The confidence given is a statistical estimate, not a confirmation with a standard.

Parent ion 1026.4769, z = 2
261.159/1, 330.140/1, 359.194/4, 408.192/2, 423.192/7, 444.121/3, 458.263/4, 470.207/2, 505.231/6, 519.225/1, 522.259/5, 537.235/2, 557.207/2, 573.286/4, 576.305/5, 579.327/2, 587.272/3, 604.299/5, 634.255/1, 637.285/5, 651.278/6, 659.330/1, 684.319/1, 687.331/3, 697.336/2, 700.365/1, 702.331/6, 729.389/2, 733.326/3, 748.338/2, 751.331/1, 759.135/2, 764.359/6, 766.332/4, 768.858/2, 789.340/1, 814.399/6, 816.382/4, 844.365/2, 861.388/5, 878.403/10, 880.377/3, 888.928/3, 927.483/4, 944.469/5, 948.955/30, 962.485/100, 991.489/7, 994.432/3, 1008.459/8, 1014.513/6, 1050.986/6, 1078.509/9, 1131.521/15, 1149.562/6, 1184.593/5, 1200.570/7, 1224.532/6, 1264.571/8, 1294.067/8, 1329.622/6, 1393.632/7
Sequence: LSGGQSEEDASLNLNEM(+15.99)NK
Estimated probability: 0.90
Elemental formula: C81H134N24O36S
Mass error: +13.6 ppm
Share of listed intensity explained: 21%
Source protein: Fructose-bisphosphate aldolase 1 (ald-1, Q8I8I2)
Species: Toxoplasma gondii
Precursor neutral mass: 2050.939 Da
Peptide ends: one end was not made by the enzyme
Residues whose order the peaks leave open: L1-E7, N18-K19
Fragment matches: y7 878.403, y9 1078.509, y11 1264.571, y12 1393.632, y8 991.489, y12-CH4SO 1329.622, y5 651.278, y10 1149.562, y6 764.359, y7-NH3 861.388, y3 408.192, y4 537.235, y2 261.159, y6-CH4SO 700.365, y4-H2O 519.225, y5-NH3 634.255

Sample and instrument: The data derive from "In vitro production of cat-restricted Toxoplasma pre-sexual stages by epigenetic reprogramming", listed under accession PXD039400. Species in the dataset: Homo sapiens and Toxoplasma gondii RH. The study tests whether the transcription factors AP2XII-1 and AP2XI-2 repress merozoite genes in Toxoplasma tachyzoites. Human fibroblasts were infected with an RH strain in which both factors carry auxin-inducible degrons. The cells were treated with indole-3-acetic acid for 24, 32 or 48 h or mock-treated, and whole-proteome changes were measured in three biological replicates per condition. Conditions of this sample: strain: RH AP2XII-1 mAID / AP2XI-2 mAID; material: infected human foreskin fibroblast cells; genotype: AP2XII-1 and AP2XI-2 conditional double knockdown (auxin-inducible degron); treatment: indole-3-acetic acid (AP2 depletion); time: 48 h; medium: DMEM with 10% fetal bovine serum. Protease: trypsin. Spectra from Q Exactive HF.